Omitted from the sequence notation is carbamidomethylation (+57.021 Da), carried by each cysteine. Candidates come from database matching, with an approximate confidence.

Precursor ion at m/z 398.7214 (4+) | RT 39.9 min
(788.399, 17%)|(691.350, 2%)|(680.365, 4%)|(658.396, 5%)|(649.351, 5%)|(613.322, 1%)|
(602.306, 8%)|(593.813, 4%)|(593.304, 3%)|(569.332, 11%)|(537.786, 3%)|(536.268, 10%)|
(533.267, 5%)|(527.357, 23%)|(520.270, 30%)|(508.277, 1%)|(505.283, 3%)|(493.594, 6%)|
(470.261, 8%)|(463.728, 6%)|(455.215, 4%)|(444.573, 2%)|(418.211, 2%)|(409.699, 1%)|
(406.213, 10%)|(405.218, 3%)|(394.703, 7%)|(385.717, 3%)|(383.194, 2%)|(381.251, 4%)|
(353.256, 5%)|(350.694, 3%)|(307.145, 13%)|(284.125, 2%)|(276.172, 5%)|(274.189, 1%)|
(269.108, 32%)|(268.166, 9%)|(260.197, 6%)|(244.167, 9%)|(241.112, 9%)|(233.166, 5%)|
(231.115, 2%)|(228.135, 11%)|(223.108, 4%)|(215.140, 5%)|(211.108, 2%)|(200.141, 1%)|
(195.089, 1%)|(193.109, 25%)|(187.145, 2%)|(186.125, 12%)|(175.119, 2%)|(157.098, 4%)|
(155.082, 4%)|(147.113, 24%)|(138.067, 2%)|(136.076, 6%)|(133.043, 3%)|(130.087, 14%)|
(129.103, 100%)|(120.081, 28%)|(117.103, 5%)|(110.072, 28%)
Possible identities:
1) LFKETGKPGEVVCK (0.99)
Modified residues: only the fixed ones
Formula: C71H118N18O21S
Error: +7.9 ppm
Matched intensity: 46%
Residues the ladder does not order: T5-K7, G9-E10
Peak identities: 147.11: y1, 307.15: y2, 406.21: y3, 505.28: y4, 691.35: y6, 788.40: y7, 394.70: y7++, 537.79: y10++, 602.31: y11++, 444.57: y12+++, 493.59: y13+++, 129.10: y1-H2O, 130.09: y1-NH3, 593.30: y11-H2O++, 186.13: b3-H2O++, 233.17: a2, 284.13: internal PGE, 383.19: internal PGEV, 405.22: internal FKE, 120.08: imm(F), 133.04: imm(C(cam))

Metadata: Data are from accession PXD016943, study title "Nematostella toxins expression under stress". The sample derives from Nematostella vectensis. Sample conditions: material: whole polyps (3 females pooled); strain: North Carolina population; treatment: control (20 °C, normal conditions). Proteolysis: trypsin. The mass spectrometer used was Q Exactive, with HCD as the fragmentation method.